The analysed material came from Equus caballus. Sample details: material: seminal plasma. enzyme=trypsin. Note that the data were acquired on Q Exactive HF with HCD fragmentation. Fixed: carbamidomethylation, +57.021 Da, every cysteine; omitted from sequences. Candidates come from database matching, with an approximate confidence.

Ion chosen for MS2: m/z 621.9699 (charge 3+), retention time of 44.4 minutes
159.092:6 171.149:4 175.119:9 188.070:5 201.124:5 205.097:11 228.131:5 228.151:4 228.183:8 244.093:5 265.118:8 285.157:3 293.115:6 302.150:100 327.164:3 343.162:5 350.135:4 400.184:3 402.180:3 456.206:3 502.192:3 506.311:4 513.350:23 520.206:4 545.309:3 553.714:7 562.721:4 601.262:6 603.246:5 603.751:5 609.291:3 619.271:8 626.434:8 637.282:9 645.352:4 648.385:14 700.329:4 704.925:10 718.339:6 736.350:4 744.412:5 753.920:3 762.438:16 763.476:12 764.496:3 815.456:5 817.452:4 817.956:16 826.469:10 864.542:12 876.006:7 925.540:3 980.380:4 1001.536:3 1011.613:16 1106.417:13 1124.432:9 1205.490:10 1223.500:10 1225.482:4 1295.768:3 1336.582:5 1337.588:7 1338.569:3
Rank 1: TYHTCTTDGSVLLIPW (prob. 0.99)
Modifications: only the fixed ones
Error: +0.3 ppm
Share of listed intensity explained: 40%
Bonds covered: 8 of 15
Source protein: Fibronectin type-II domain-containing protein (LOC100070087, A0A3Q2HNU3)
Neutral mass: 1862.888 Da
Residues the ladder does not order: T1-Y2, T4-D8, G9-S10
Interpreted peaks: 159.092 Imm-W, 205.097 y1, 265.118 b2, 302.150 y2, 402.180 b3, 553.714 b10-18^2, 562.721 b10^2, 603.246 b11-18^2, 603.751 b11-18^2 iso1, 980.380 b8, 1106.417 b10-18, 1124.432 b10, 1205.490 b11-18, 1223.500 b11, 1336.582 b12, 1337.588 b12 iso1